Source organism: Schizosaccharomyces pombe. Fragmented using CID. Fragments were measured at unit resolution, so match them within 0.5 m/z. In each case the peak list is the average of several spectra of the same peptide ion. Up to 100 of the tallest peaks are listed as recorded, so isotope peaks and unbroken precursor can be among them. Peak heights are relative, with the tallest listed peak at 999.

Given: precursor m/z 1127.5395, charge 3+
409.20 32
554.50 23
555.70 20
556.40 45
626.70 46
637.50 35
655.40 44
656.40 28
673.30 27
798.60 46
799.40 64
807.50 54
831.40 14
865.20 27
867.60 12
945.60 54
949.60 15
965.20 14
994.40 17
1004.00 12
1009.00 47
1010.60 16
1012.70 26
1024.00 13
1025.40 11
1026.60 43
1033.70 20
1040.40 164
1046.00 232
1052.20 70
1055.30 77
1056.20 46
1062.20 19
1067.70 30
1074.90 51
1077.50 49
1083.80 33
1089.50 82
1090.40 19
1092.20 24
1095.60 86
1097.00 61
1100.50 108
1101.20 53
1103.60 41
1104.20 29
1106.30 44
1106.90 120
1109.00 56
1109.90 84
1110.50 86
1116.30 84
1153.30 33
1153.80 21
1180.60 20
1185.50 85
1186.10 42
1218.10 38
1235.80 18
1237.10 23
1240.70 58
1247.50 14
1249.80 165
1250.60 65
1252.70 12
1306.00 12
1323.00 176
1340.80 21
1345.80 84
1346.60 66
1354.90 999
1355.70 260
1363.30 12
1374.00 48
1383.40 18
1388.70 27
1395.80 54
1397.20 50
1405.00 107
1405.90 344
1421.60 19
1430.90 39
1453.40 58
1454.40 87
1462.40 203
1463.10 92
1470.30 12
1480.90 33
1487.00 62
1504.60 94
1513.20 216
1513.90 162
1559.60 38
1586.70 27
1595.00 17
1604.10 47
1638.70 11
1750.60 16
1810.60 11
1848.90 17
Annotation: 409.20 -> y3, 556.40 -> y4, 807.50 -> y13(2+), 1055.30 -> y17(2+), 1185.50 -> y19(2+), 1249.80 -> y20(2+), 1354.90 -> y22(2+), 1462.40 -> y24(2+), 1513.20 -> y25(2+), 1089.50 -> y27(3+), 673.30 -> b6, 1345.80 -> y22-18(2+), 655.40 -> b6-18, 1046.00 -> y17-18(2+) or y26-17(3+), 1405.00 -> y23(2+) or b24-17(2+)
Top candidate: DLQTNTPIELM[+15.9949]GYC[+57.0215]DQSFKPQTLQFPHR (confident, 99%)
Mods: oxidation on M11 and carbamidomethylation on C14
Chemical formula: C148H226N40O47S2
Calculated mass: 3379.5965 Da
Matched intensity: 37%
Bonds covered: 10 of 27
Source protein: Thiol-specific monooxygenase (fmo1, Q9HFE4)
Residues: 87-114
Taxon: Schizosaccharomyces pombe